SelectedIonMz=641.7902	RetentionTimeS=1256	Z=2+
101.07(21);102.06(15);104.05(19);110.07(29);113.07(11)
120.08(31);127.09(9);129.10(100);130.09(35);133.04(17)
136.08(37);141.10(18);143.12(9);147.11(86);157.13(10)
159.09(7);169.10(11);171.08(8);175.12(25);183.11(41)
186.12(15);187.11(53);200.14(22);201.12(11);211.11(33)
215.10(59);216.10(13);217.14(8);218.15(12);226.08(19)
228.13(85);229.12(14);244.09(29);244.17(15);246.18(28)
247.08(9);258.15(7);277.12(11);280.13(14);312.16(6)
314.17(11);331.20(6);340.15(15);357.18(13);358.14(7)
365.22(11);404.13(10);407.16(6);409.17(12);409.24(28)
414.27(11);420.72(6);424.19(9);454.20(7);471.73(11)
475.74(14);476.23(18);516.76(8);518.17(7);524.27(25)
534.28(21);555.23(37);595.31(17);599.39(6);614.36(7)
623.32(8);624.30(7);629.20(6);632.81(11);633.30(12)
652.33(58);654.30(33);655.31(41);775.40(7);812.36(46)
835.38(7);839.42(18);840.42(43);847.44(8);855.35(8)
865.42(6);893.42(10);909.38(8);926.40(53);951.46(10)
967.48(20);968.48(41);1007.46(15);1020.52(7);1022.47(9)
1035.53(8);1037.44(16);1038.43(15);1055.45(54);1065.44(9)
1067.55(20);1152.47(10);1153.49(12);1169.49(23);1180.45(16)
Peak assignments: 147.11 (y1); 246.18 (y2); 409.24 (y3); 524.27 (y4); 595.31 (y5); 652.33 (y6); 812.36 (y7); 926.40 (y8); 1055.45 (y9); 1169.49 (y10); 228.13 (b2); 357.18 (b3); 129.10 (y1-18); 130.09 (y1-17); 909.38 (y8-17); 1037.44 (y9-18); 1038.43 (y9-17); 1152.47 (y10-17); 211.11 (b2-17); 340.15 (b3-17); 454.20 (b4-17); 200.14 (a2); 244.09 (int. GAD); 358.14 (int. NEN); 404.13 (int. ENC[+57.0215]); 407.16 (int. GADY); 518.17 (int. NENC[+57.0215]); 102.06 (E immonium); 133.04 (C(cam) immonium); 136.08 (Y immonium)
Best candidate: LNENC[+57.0215]GADYVK - high, 99%
Monoisotopic mass: 1281.5660 Da; Precursor mass error: -0.1 ppm; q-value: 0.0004; Source protein: Phosphoacetylglucosamine mutase (LOC116291593, A0A6P8HDY1); Protein positions: 243-253; Residues the ladder does not order: none

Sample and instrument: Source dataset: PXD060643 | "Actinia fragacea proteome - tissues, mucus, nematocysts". The analysed material came from Actinia fragacea. Sample conditions: extract: SDT buffer protein extract, trypsin digest. Peptides were generated by digestion with trypsin. The measurements used Q Exactive HF as the mass spectrometer and HCD for fragmentation.